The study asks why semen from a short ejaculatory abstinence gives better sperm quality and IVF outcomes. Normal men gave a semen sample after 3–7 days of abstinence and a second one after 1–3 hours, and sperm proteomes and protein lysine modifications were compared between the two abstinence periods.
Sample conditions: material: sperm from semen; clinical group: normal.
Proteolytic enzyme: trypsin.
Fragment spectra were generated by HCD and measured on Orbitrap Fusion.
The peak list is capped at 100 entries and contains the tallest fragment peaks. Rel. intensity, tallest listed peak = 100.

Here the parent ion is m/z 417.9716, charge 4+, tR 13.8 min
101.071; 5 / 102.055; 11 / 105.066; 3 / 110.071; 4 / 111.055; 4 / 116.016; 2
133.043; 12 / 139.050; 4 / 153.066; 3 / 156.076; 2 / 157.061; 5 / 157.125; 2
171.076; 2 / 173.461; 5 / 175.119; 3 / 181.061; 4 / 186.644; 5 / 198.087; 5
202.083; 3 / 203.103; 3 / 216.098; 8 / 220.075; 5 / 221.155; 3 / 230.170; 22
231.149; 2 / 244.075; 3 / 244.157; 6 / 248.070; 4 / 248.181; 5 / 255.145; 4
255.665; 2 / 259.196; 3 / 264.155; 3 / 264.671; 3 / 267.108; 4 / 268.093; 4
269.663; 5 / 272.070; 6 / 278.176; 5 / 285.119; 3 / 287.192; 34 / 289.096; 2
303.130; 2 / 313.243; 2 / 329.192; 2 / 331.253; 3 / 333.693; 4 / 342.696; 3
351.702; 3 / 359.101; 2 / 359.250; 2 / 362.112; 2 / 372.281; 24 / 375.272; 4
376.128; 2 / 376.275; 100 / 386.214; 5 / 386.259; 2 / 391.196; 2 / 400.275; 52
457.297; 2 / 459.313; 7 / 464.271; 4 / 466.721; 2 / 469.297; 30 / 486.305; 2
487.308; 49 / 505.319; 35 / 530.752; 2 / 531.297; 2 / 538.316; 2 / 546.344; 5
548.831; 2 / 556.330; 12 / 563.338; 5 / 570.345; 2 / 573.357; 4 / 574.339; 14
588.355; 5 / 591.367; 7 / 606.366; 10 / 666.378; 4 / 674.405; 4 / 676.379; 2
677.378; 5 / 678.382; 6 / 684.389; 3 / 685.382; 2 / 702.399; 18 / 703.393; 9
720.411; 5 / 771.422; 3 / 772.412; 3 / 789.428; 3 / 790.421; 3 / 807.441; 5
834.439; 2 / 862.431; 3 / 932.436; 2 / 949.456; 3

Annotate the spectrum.
y1 +K(tmt) at 376.275; y2 +E at 505.319; y3 +T at 606.366; y4 +N at 720.411; y5 +S at 807.441; b1 +(tmt)-G at 287.192; b2 +L at 400.275; b3 +S at 487.308; b4 +S at 574.339; b5 +Q at 702.399; b6 +C(cam) at 862.431; b7 +S at 949.456; y1-NH3 at 359.250; y2-H2O(2+) at 244.157; y3-H2O at 588.355; y4-H2O(2+) at 351.702; y5-H2O at 789.428; y5-NH3 at 790.421; b3-H2O at 469.297; b4-H2O at 556.330; b5-H2O at 684.389; b7-NH3 at 932.436; a1 at 259.196; a2 at 372.281; a3 at 459.313; a4 at 546.344; a5 at 674.405; a6 at 834.439; internal SQ-H2O at 198.087; internal SN at 202.083; internal SQ at 216.098; internal C(cam)S-CO at 220.075; internal C(cam)S at 248.070; internal SSQ-H2O at 285.119; internal QC(cam) at 289.096; internal SSQ at 303.130; internal C(cam)SN at 362.112; internal SQC(cam) at 376.128; immonium Q at 101.071; immonium E at 102.055; immonium C(cam) at 133.043; whole tag at 230.170

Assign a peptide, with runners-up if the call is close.
(tmt)-GLSSQC(cam)SNTEK(tmt) - 99%